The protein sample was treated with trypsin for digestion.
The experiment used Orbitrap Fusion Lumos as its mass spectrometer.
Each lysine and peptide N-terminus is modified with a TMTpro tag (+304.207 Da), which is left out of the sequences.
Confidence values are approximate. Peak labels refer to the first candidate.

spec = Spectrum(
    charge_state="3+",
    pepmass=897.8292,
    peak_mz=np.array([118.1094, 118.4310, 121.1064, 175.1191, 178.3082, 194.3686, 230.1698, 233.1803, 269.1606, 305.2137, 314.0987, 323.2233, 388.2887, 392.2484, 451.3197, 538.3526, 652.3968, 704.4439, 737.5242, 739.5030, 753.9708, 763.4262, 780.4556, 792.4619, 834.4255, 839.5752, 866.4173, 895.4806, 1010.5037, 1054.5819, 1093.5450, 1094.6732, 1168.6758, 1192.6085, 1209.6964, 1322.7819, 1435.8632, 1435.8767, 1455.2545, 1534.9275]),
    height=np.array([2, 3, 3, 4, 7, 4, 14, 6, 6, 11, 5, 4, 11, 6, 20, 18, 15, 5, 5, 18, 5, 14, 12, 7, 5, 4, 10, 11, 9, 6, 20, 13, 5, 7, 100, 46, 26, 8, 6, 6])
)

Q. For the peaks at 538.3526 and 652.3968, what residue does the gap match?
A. Gap 114.0442: asparagine (N), residue mass 114.0429.

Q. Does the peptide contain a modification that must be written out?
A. Yes. On the peptide: oxidation on M9.

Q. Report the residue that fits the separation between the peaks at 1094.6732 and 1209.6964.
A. The distance between the peaks is 115.0232, which fits the residue mass of aspartate (D), 115.0269.

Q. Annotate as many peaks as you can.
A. y1 +K (451.32), y2 +S (538.35), y3 +N (652.40), y4 +Q (780.46), y5 +D (895.48), y6 +D (1010.50), b1 +K (737.52), b4 +LED (1094.67), b5 +D (1209.70), b6 +I (1322.78), b7 +L (1435.86), b8 +V (1534.93), y4-NH3 (763.43), y7-CH4SO (1093.55), y8-CH4SO (1192.61), tag ion (305.21)

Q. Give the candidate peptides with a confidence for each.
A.
1. KLEDDILVM[+15.9949]DDQNSK [99%]

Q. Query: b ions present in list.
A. b1, b4, b5, b6, b7 and b8.